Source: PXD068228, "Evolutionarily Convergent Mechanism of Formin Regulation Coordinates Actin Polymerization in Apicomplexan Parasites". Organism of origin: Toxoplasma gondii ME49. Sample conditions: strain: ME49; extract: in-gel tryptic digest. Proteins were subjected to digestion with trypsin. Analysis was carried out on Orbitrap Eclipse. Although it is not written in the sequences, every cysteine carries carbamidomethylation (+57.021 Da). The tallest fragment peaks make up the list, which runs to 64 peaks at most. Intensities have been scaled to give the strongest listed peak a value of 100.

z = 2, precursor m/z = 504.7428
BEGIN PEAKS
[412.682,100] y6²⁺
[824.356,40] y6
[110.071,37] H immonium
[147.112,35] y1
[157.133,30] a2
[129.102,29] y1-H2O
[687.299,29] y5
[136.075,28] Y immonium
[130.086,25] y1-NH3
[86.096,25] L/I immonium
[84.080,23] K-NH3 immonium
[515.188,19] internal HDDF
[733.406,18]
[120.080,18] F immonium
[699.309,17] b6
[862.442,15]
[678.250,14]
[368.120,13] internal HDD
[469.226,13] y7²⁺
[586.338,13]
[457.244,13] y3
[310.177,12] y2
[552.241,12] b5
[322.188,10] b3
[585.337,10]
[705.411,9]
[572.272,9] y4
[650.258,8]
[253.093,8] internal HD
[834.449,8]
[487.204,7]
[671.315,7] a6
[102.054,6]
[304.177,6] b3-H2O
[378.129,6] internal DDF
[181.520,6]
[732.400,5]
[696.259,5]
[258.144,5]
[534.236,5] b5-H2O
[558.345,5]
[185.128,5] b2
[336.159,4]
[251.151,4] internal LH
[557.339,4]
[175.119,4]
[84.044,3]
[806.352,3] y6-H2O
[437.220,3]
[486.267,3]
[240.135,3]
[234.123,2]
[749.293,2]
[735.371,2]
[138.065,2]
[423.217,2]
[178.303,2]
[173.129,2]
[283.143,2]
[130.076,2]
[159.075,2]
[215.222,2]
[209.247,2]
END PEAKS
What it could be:
1. ALHDDFYK: very strong, 99%
Modified residues: none; Elemental formula: C47H65N11O14; Calculated mass: 1007.4712 Da; Share of listed intensity explained: 76%; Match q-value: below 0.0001; Source protein: Eukaryotic translation initiation factor 3 subunit C (TGME49_294620, S8GL66); Organism: Toxoplasma gondii; Residues whose order the peaks leave open: none